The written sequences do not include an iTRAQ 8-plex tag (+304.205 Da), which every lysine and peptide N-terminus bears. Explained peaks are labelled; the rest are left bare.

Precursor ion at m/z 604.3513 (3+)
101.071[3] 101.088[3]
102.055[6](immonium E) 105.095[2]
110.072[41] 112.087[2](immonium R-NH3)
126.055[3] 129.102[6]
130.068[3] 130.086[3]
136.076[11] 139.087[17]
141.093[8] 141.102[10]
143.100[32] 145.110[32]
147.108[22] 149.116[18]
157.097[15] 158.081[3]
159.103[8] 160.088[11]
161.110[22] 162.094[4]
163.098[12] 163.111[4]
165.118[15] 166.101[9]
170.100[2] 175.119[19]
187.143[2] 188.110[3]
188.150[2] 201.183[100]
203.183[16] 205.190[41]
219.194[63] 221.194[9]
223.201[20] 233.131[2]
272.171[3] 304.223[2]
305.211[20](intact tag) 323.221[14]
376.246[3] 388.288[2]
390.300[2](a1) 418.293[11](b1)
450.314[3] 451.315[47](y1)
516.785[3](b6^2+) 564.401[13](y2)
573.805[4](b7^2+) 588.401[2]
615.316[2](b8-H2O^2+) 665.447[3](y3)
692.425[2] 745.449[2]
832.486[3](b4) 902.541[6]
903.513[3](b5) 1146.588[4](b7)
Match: LREEAENTLK, good, 90%
Mass error: -4.9 ppm
Intensity explained: 16%
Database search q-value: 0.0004
Protein's organism: Acanthochromis polyacanthus
Precursor neutral mass: 1810.032 Da
Order not shown by the fragments: R2-E4

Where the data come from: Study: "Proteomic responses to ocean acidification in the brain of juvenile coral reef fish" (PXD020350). Sample organism: Acanthochromis polyacanthus. Sample conditions: material: whole brain; time: juvenile, 5 weeks old; extract: protein, tryptic peptides, SCX fractionated; mixed channels: control and elevated CO2 (short-term, long-term, inter-generational) for sensitive and tolerant parental phenotypes. Protease for the digest: trypsin. Instrument for these spectra: Q Exactive HF.